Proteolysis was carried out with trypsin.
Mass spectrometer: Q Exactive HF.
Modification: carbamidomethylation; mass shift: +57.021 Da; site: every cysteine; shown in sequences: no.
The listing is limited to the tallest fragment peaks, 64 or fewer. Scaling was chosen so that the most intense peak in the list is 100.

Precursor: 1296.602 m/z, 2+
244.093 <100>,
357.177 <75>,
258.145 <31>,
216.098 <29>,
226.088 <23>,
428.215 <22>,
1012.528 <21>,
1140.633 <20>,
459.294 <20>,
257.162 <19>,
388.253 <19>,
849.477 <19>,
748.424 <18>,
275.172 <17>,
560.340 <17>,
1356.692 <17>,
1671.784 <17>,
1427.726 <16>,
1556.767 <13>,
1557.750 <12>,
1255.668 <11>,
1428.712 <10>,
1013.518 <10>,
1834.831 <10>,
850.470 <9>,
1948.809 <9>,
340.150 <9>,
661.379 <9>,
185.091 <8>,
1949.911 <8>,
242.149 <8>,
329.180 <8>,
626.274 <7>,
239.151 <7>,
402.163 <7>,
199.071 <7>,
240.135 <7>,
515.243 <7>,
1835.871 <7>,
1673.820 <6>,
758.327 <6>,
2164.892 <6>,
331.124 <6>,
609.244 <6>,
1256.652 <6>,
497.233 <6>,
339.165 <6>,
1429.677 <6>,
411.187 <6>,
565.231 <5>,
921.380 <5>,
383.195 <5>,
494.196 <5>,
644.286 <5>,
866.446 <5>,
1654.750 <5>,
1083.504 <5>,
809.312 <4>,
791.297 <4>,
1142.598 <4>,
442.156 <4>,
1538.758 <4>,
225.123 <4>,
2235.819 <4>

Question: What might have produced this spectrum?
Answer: NEIASENYDEATDKYTSTTALQK 99%

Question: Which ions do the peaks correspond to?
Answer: 275.172 y2 +QK, 388.253 y3 +L, 459.294 y4 +A, 560.340 y5 +T, 661.379 y6 +T, 748.424 y7 +S, 849.477 y8 +T, 1012.528 y9 +Y, 1140.633 y10 +K, 1255.668 y11 +D, 1356.692 y12 +T, 1427.726 y13 +A, 1556.767 y14 +E, 1671.784 y15 +D, 244.093 b2 +NE, 357.177 b3 +I, 428.215 b4 +A, 515.243 b5 +S, 644.286 b6 +E, 758.327 b7 +N, 921.380 b8 +Y, 257.162 y2-18, 258.145 y2-17, 1538.758 y14-18, 1654.750 y15-17, 339.165 b3-18, 340.150 b3-17, 411.187 b4-17, 497.233 b5-18, 626.274 b6-18, 216.098 a2, 329.180 a3, 242.149 internal-LQ, 331.124 internal-SEN, 402.163 internal-ASEN

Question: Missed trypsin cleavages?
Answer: Missed after K14; count 1.